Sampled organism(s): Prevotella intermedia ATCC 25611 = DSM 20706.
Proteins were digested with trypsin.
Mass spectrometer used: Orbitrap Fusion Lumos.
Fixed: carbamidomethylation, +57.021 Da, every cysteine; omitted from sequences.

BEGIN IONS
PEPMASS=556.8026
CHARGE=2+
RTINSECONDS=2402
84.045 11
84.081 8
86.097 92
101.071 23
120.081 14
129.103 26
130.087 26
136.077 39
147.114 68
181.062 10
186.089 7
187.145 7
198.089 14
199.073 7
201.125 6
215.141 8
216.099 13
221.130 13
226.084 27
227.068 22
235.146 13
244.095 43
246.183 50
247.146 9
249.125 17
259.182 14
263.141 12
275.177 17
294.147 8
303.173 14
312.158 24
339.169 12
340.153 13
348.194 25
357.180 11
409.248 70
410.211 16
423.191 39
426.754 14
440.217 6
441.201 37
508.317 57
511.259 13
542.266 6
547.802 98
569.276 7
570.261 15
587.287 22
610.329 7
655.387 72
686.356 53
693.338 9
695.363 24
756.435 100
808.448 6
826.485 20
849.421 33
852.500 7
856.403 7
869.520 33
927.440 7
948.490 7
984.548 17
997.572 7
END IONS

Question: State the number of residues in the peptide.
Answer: 9 residues in total.

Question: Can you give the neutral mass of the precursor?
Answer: Computed: 1111.591 Da. Method: (m/z − 1.00728) × 2.

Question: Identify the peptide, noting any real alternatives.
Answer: QDITFVYVK (prob. 99%)

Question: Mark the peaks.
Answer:
* 84.045 = imm. Q-NH3
* 84.081 = imm. K-NH3
* 86.097 = imm. L/I
* 101.071 = a1
* 120.081 = imm. F
* 129.103 = y1-H2O
* 130.087 = y1-NH3
* 136.077 = imm. Y
* 147.114 = y1
* 187.145 = int. IT-CO
* 215.141 = int. IT
* 216.099 = a2
* 221.130 = int. TF-CO
* 226.084 = b2-H2O
* 227.068 = b2-NH3
* 235.146 = int. VY-CO
* 244.095 = b2
* 246.183 = y2
* 247.146 = int. FV
* 249.125 = int. TF
* 263.141 = int. VY
* 339.169 = b3-H2O
* 340.153 = b3-NH3
* 348.194 = int. TFV
* 357.180 = b3
* 409.248 = y3
* 410.211 = int. FVY
* 426.754 = y7-NH3++
* 440.217 = b4-H2O
* 441.201 = b4-NH3
* 508.317 = y4
* 511.259 = int. TFVY
* 547.802 = parent-H2O++
* 587.287 = b5-H2O
* 655.387 = y5
* 686.356 = b6-H2O
* 756.435 = y6
* 849.421 = b7-H2O
* 852.500 = y7-NH3
* 869.520 = y7
* 948.490 = b8-H2O
* 984.548 = y8

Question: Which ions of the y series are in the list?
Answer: y1, y2, y3, y4, y5, y6, y7 and y8.

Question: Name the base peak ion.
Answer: The m/z 756.435 peak is y6, meaning the last 6 residues (TFVYVK), charge 1+.

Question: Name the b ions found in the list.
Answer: b2 and b3.